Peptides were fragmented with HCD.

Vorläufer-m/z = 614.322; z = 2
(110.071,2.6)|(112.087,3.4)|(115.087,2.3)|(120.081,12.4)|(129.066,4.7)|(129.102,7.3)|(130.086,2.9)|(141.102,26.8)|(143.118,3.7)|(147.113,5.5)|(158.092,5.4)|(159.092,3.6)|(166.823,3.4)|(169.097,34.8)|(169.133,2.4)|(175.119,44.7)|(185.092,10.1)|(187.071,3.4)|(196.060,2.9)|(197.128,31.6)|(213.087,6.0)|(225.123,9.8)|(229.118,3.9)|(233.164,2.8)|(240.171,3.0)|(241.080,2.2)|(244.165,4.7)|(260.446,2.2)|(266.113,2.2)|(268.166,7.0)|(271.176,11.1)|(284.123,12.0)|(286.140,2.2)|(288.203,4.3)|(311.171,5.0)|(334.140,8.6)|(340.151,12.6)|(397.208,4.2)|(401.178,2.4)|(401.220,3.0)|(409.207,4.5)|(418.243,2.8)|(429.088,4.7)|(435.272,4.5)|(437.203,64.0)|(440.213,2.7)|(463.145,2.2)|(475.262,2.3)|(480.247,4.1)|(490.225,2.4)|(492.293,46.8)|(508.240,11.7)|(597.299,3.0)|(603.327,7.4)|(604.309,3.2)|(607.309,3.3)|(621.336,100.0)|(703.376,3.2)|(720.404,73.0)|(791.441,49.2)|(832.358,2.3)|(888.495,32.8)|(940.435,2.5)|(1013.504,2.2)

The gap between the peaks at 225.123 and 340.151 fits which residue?
The spacing of 115.028 matches aspartate (D), whose residue mass is 115.027.

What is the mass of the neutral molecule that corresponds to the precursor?
1226.629 Da, i.e. (m/z − 1.00728) × 2.

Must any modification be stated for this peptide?
Yes - cyclisation to pyroglutamate on the N-terminus.

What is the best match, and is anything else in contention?
#1 (pyro)-QIDPAVEGFIR - 99%

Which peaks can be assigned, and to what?
175.119 -> y1+ | 288.203 -> y2+ | 435.272 -> y3+ | 492.293 -> y4+ | 621.336 -> y5+ | 311.171 -> y5++ | 720.404 -> y6+ | 791.441 -> y7+ | 888.495 -> y8+ | 225.123 -> b2+ | 340.151 -> b3+ | 437.203 -> b4+ | 508.240 -> b5+ | 607.309 -> b6+ | 940.435 -> b9+ | 158.092 -> y1-NH3+ | 271.176 -> y2-NH3+ | 418.243 -> y3-NH3+ | 475.262 -> y4-NH3+ | 603.327 -> y5-H2O+ | 604.309 -> y5-NH3+ | 703.376 -> y6-NH3+ | 490.225 -> b5-H2O+ | 197.128 -> a2+ | 409.207 -> a4+ | 480.247 -> a5+ | 141.102 -> internal PA-CO | 169.097 -> internal PA | 185.092 -> internal DP-CO | 187.071 -> internal EG | 213.087 -> internal DP | 229.118 -> internal ID | 268.166 -> internal PAV | 284.123 -> internal DPA | 286.140 -> internal VEG | 334.140 -> internal EGF | 397.208 -> internal IDPA | 112.087 -> imm(R-NH3) | 120.081 -> imm(F)

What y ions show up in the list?
y1, y2, y3, y4, y5, y6, y7 and y8.

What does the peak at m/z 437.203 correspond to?
The peak at m/z 437.203 is assigned to b4+, which represents the first 4 residues (QIDP), charge 1+.

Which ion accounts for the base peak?
The peak at m/z 621.336 belongs to y5+, i.e. the last 5 residues (EGFIR), charge 1+.